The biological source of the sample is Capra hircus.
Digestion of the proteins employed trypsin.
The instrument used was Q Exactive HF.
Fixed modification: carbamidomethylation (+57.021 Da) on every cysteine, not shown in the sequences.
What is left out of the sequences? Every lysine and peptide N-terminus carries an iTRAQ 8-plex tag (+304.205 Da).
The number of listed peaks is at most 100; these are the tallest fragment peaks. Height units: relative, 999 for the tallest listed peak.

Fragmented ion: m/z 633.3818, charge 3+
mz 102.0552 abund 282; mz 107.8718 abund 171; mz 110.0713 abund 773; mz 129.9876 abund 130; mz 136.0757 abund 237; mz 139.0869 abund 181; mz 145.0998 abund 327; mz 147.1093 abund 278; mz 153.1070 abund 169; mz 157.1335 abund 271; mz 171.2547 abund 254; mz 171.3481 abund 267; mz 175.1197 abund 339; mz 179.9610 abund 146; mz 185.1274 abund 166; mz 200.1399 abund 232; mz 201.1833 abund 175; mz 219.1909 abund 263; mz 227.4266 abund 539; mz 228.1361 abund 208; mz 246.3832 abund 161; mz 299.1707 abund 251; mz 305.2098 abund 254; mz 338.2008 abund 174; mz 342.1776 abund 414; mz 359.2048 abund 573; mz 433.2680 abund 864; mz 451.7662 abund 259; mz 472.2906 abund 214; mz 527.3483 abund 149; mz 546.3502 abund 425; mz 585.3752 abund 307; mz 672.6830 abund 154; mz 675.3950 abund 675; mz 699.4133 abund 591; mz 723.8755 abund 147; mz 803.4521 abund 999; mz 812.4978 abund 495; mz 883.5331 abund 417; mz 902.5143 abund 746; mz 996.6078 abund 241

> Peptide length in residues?
Its length is 14 residues.

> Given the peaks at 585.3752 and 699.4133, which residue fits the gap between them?
That is a gap of 114.0381, so it matches asparagine (N) (residue mass 114.0429).

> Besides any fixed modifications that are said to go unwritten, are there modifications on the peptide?
Nope.

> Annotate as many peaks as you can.
y1 +R	175.1197
y3 +PS	359.2048
y4 +L	472.2906
y5 +L	585.3752
y6 +N	699.4133
y7 +I	812.4978
y8 +A	883.5331
y9 +I	996.6078
b1 +Q	433.2680
b2 +L	546.3502
b3 +E	675.3950
b4 +Q	803.4521
b5 +V	902.5143
y3-17	342.1776
y4-17(2+)	228.1361
internal IA-28	157.1335
internal IA	185.1274
internal AIN	299.1707
imm. E	102.0552
tag ion	305.2098

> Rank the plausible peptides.
* QLEQVIAINLLPSR [99%]

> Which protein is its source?
Fibrinogen alpha chain (A0A8C2RG60), residues 238 to 251; number of other genes with the same peptide: 2.

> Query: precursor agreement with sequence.
Theory gives m/z 633.3841; the error is then -3.6 ppm.

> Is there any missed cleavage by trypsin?
Zero.